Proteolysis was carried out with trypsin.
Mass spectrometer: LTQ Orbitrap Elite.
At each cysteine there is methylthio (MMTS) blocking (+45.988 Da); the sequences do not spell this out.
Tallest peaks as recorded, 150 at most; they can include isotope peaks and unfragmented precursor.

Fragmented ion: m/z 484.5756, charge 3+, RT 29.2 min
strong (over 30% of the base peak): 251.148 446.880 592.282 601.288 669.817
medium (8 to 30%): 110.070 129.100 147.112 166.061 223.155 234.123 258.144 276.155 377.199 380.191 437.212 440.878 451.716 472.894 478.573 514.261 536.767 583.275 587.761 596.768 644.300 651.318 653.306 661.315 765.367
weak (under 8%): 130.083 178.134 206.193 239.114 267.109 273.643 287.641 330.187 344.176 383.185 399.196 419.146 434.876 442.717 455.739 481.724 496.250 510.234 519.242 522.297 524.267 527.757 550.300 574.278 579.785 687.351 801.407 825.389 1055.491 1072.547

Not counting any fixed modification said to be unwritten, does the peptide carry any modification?
No.

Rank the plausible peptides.
1. LHEGLHNHHTEK, probability 0.99

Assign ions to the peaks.
y11+++ (446.88); y10++ (601.29); b2 (251.15); y10-H2O++ (592.28); y11++ (669.82); imm H (110.07); y9++ (536.77); p-H2O+++ (478.57); a2 (223.16); y4 (514.26); y3 (377.20); y5 (651.32); y6 (765.37); y1 (147.11); b3 (380.19); y1-H2O (129.10); y7++ (451.72); b11++ (653.31); b11-H2O++ (644.30); y2 (276.16); b4 (437.21); y2-H2O (258.14); b5 (550.30); y6++ (383.19); y9-H2O++ (527.76); b6++ (344.18); b10-H2O++ (579.79); internal HE (267.11); y9-NH3 (1055.49); internal HT (239.11); y4-H2O (496.25); b6 (687.35); b7 (801.41)